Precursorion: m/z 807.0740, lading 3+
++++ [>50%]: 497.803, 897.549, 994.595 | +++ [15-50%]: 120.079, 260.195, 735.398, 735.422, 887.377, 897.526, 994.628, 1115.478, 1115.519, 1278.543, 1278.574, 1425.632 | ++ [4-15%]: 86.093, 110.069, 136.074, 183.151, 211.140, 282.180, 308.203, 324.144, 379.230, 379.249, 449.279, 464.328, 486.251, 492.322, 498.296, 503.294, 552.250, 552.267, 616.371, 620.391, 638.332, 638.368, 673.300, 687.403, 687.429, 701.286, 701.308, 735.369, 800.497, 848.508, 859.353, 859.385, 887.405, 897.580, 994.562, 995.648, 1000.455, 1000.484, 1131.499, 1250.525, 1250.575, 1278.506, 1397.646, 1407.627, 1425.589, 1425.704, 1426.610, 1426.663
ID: FSEAEHWLDYFPPLAIQDLK - 99%
Modified residues: none | Chemical formula: C116H163N25O32 | Calculated mass: 2418.1896 Da | Error: +4.4 ppm | Bonds covered: 11 of 19 | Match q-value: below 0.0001 | Measured neutral mass: 2418.200 Da
Explained peaks:
994.595  y9+
497.803  y9++
897.549  y8+
120.079  imm F
1115.478  b9+
260.195  y2+
1278.543  b10+
1425.632  b11+
887.377  b7+
701.286  b6+
136.074  imm Y
282.180  internal PLA
492.322  internal PPLAI
687.403  y6+
673.300  a6+
616.371  y5+
449.279  y8++
1000.455  b8+
800.497  y7+
324.144  internal HW
110.069  imm H
1407.627  b11-H2O+
486.251  y4-NH3+

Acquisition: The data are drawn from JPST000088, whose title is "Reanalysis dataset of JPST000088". Sampled organism(s): Homo sapiens. Protein cleavage by trypsin. The instrument was TripleTOF 5600.